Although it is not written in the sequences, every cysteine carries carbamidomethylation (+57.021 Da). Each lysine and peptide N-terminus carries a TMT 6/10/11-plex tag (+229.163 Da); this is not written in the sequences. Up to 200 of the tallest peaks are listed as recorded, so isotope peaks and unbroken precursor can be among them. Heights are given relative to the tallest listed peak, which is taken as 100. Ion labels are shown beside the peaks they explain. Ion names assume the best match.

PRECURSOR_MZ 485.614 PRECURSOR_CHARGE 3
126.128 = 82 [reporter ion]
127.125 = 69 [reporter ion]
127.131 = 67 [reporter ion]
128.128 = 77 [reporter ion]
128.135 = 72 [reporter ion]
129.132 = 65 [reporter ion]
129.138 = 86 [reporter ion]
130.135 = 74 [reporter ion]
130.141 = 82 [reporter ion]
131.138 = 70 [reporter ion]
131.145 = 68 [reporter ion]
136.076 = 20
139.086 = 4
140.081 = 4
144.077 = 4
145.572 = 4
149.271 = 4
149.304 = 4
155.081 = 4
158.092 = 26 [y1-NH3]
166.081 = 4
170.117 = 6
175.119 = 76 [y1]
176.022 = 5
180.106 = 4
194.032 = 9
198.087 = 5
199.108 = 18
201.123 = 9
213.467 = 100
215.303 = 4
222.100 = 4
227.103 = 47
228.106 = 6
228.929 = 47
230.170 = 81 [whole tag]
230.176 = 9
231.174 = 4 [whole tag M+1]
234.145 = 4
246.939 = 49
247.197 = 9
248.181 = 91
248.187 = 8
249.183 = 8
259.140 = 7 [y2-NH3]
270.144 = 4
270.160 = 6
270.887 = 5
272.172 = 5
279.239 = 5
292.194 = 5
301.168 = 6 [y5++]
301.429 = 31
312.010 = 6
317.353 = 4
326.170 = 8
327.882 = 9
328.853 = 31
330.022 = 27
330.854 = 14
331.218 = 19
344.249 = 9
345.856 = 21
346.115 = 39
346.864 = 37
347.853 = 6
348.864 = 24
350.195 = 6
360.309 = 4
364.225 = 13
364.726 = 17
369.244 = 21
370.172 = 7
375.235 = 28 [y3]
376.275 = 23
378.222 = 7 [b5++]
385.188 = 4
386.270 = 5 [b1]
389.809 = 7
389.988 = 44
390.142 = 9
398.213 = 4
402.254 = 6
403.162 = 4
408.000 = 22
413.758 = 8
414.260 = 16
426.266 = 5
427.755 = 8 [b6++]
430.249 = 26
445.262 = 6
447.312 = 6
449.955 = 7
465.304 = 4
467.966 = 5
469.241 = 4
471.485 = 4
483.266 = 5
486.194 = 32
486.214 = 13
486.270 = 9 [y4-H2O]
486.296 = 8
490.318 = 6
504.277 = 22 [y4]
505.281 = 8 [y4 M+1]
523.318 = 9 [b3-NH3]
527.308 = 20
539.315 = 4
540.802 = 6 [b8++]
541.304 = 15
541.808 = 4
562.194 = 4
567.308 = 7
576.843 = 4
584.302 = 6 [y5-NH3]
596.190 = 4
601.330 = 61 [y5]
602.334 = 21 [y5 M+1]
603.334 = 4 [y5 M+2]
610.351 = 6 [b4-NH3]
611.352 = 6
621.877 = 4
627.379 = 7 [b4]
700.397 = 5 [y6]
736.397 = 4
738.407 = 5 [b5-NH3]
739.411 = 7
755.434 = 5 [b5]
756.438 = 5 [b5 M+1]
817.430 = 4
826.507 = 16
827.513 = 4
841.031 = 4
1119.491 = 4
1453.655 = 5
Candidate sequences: {"RPGSQVPEVTR": "high, 99%"}
Share of listed intensity explained: 49%; Bonds covered: 7 of 10; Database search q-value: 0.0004; From protein: Disheveled-associated activator of morphogenesis 2 (Daam2, Q80U19); Position in protein: 1096-1106; Species: Mus musculus; Order not shown by the fragments: P2-S4, V9-T10

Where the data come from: The analysed material came from Mus musculus. Conditions of this sample: run type: fraction series; material: hippocampus; time: 12 months of age; extract: RIPA-insoluble fraction (8 M urea, 2% SDS); tmt mix: wild type and N40K transgenic; fraction: 29. Digestion was done with trypsin. Peptides were fragmented with HCD and the spectra were recorded on Q Exactive HF.